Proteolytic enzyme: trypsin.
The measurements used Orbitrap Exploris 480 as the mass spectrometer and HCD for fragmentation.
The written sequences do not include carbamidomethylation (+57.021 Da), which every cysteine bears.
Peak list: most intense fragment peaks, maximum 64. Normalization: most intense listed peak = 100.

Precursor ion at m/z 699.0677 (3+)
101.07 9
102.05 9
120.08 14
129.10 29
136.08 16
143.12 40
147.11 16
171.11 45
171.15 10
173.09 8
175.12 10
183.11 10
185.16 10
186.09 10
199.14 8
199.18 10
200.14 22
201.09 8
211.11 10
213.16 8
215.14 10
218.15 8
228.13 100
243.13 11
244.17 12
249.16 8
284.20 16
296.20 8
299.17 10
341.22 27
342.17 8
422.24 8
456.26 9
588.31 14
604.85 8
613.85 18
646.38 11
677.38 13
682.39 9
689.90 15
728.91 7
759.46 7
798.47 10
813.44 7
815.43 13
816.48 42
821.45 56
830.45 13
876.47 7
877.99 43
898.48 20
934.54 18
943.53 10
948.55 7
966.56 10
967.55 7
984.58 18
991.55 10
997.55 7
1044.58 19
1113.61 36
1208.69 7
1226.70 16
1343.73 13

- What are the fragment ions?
  228.13: b(2), 821.45: y(15)²⁺, 877.99: y(16)²⁺, 129.10: y(1)-H2O, 341.22: b(3), 200.14: a(2), 1044.58: y(9), 934.54: y(17)²⁺, 147.11: y(1), 284.20: internal-IIG, 1343.73: y(12), 830.45: y(7), 244.17: y(2), 211.11: b(2)-NH3, 991.55: y(18)²⁺, 299.17: internal-IGQ, 943.53: y(8), 101.07: immonium Q, 728.91: y(13)²⁺

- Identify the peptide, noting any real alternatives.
  INIIGQIDLATLNQSTRPK
Confidence in the match: 0.99

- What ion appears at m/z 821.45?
  It is y(15)²⁺ at m/z 821.45: the last 15 residues (GQIDLATLNQSTRPK), charge 2+.